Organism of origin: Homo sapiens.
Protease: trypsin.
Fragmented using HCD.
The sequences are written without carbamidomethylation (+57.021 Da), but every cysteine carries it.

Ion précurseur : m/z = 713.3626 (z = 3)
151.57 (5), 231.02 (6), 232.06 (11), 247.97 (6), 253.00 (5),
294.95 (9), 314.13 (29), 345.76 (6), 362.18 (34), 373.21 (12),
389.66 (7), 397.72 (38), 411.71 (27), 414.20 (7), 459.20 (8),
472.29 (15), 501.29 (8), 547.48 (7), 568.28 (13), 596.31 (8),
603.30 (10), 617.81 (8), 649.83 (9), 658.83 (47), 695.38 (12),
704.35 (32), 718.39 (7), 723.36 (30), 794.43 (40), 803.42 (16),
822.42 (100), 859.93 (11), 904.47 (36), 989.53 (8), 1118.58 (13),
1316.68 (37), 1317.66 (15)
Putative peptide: GRDHLSGVPTDVTVTETPEK (prob. 90%)
Formula: C90H148N26O34 | Calculated monoisotopic mass: 2137.0651 Da | Matched intensity: 73% | Bonds covered: 9 of 19 | Source protein: Mitochondrial nucleoid-associated protein 1 (MTNAP1, Q9BSJ5) | Residues: 254-273 | Protein's organism: Homo sapiens | Precursor neutral mass: 2137.066 Da | Order taken from the database: G1-G7, P9-T10, E16-T17, P18-K20
Peaks accounted for:
314.13  internal PTD
362.18  b7^2+
373.21  y3
411.71  b8^2+
568.28  b11^2+
603.30  y5
617.81  b12^2+
649.83  y12-18^2+
658.83  y12^2+
704.35  y6
723.36  b7
794.43  a8
803.42  y7
822.42  b8
904.47  y8
1118.58  y10
1316.68  y12
1317.66  b13-18